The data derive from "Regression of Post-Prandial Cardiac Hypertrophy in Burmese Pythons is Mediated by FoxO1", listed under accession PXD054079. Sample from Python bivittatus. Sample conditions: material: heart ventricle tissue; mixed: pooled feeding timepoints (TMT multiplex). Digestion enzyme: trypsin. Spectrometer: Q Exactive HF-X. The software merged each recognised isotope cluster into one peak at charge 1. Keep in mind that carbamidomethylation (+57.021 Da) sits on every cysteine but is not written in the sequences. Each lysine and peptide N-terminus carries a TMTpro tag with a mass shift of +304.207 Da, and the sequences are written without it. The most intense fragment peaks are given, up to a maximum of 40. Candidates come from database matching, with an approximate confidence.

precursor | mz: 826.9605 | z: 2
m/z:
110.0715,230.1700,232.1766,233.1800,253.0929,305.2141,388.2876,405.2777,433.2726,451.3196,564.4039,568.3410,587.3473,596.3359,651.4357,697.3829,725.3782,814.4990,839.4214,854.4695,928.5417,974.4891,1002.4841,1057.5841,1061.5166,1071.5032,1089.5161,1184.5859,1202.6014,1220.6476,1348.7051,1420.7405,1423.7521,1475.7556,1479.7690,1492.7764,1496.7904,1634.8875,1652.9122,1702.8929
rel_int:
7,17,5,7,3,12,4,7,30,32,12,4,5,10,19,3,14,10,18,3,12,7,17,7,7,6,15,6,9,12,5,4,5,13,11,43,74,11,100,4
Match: QYENYSLK (99%)
Mods: only the fixed ones
Calculated mass: 1651.9067 Da
Precursor mass error: -0.1 ppm
Intensity explained: 63%
Bond coverage: 7 of 7
Source protein: Endothelin-converting enzyme 2 isoform X1 (ECE2, A0A9F2RB22)
Position in protein: 600-607
Neutral mass: 1651.906 Da
Residues whose order the peaks leave open: none
What each peak is: 305.2141 is cleaved tag; 405.2777 is a(1); 433.2726 is b(1); 451.3196 is y(1); 564.4039 is y(2); 568.3410 is a(2); 596.3359 is b(2); 651.4357 is y(3); 697.3829 is a(3); 725.3782 is b(3); 814.4990 is y(4); 839.4214 is b(4); 928.5417 is y(5); 974.4891 is a(5); 1002.4841 is b(5); 1057.5841 is y(6); 1061.5166 is a(6); 1071.5032 is b(6)-H2O; 1089.5161 is b(6); 1184.5859 is b(7)-H2O; 1202.6014 is b(7); 1220.6476 is y(7); 1652.9122 is prec